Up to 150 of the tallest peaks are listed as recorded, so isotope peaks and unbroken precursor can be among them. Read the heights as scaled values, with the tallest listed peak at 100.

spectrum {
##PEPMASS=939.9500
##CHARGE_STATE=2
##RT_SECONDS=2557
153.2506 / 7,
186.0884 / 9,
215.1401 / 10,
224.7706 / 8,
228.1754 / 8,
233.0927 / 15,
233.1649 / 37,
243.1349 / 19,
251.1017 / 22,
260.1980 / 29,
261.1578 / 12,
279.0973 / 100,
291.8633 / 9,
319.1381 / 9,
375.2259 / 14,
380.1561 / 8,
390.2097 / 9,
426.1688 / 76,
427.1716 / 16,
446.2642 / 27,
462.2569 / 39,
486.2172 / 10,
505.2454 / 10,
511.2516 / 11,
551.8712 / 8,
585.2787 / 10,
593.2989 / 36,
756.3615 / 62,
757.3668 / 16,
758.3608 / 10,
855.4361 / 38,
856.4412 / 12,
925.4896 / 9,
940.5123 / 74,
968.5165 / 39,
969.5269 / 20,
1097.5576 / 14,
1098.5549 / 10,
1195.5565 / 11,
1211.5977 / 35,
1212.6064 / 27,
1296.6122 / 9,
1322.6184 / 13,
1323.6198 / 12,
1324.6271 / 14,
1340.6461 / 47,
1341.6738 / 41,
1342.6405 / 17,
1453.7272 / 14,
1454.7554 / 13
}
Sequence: YDFIENELVYMSDLK
Assignment confidence: 0.99
Elemental formula: C86H127N17O28S
Calculated mass: 1877.8757 Da
Explained intensity: 62%
Cleavages seen: 12 of 14
Precursor neutral mass: 1877.885 Da
Residues the ladder does not order: Y1-D2, L14-K15
Interpreted peaks: 260.1980 [y2] | 375.2259 [y3] | 462.2569 [y4] | 593.2989 [y5] | 756.3615 [y6] | 855.4361 [y7] | 968.5165 [y8] | 1097.5576 [y9] | 1211.5977 [y10] | 1340.6461 [y11] | 1453.7272 [y12] | 279.0973 [b2] | 426.1688 [b3] | 251.1017 [a2] | 215.1401 [int(IE-28)] | 243.1349 [int(IE)] | 427.1716 [b3 iso1] | 757.3668 [y6 iso1] | 856.4412 [y7 iso1] | 969.5269 [y8 iso1] | 1098.5549 [y9 iso1] | 1212.6064 [y10 iso1]

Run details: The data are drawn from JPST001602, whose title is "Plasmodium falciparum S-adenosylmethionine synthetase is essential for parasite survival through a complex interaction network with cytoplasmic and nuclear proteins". Conditions of this sample: organism: Plasmodium falciparum; strain: NF54; extract: streptavidin pull-down of biotinylated proteins; method: nanoLC-MS/MS Orbitrap Exploris 480 DDA positive mode. Protease used: trypsin. Precursors were fragmented using HCD.